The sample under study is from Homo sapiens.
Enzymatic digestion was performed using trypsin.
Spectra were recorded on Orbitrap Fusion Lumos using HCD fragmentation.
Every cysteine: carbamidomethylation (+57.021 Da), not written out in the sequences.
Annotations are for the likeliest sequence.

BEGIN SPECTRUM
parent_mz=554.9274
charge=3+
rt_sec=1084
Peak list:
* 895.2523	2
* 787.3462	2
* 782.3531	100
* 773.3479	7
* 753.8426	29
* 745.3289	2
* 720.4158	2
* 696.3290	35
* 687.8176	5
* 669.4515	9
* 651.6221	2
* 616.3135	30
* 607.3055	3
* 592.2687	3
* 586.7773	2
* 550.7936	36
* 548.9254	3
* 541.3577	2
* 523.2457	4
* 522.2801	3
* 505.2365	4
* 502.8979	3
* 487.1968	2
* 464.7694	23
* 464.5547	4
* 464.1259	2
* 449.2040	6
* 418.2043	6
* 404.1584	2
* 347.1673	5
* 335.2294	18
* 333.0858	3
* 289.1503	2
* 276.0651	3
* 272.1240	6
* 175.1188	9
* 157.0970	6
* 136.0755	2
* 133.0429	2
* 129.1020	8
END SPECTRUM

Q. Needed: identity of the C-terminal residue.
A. R, that is, arginine.

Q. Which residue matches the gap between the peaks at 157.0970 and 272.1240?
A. The separation is 115.0270, consistent with aspartate (D) at residue mass 115.0269.

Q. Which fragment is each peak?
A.
| m/z | ion |
|---|---|
| 129.1020 | a2 |
| 133.0429 | immonium C(cam) |
| 157.0970 | b2 |
| 175.1188 | y1 |
| 272.1240 | b3 |
| 276.0651 | internal-DC |
| 333.0858 | internal-GDC |
| 335.2294 | y5^2 |
| 464.1259 | internal-GDCM |
| 464.5547 | y12^3 |
| 464.7694 | y8^2 |
| 502.8979 | y13^3 |
| 522.2801 | y9^2 |
| 541.3577 | y4 |
| 548.9254 | precursor-H2O^3 |
| 550.7936 | y10^2 |
| 607.3055 | y11-H2O^2 |
| 616.3135 | y11^2 |
| 669.4515 | y5 |
| 687.8176 | y12-NH3^2 |
| 696.3290 | y12^2 |
| 745.3289 | y13-NH3^2 |
| 753.8426 | y13^2 |
| 773.3479 | y14-H2O^2 |
| 782.3531 | y14^2 |

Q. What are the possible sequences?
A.
  VGDCMGDSGDKPLRR: 0.99